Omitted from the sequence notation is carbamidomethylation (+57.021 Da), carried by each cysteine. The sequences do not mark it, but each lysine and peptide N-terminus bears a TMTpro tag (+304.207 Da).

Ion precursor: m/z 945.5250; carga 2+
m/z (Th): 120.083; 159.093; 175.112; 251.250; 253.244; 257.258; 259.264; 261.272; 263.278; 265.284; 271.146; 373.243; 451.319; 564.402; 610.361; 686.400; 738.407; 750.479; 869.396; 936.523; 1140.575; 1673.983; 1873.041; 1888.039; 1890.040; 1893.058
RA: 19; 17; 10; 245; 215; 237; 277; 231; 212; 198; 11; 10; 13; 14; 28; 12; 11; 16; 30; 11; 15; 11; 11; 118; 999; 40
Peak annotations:
ion	m/z
y1	451.319
y2	564.402
y3	750.479
b4	738.407
b8	1140.575
p-H2O^2+	936.523
p	1890.040
Imm-F	120.083
Imm-W	159.093
Suggested sequence: ASFQMAAEWLK
P(correct): 90%
Other contenders: n/a
PTMs: only the fixed ones | Formula: C75[13C]14H138N16[15N]4O22S | Explained intensity: 37% | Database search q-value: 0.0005 | Order taken from the database: A1-Q4, M5-E8

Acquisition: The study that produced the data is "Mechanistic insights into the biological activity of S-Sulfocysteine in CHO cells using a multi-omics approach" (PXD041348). Source organism: Cricetulus griseus. The study examines how S-sulfocysteine, a cysteine derivative used in feeds, is taken up and metabolized by antibody-producing CHO-K1 GS cells during a fed-batch process. Cells fed cysteine or S-sulfocysteine were sampled over culture days for metabolomics and TMT-based proteomics. These runs are high-pH fractions of one TMT-multiplexed day-10 proteome sample. Sample conditions: run type: fraction series; strain: CHO-K1 GS; material: cells; extract: tryptic peptides, high pH reversed-phase fraction; fraction: fraction 4. Peptides were produced with trypsin as the protease. For these measurements the instrument was timsTOF Pro.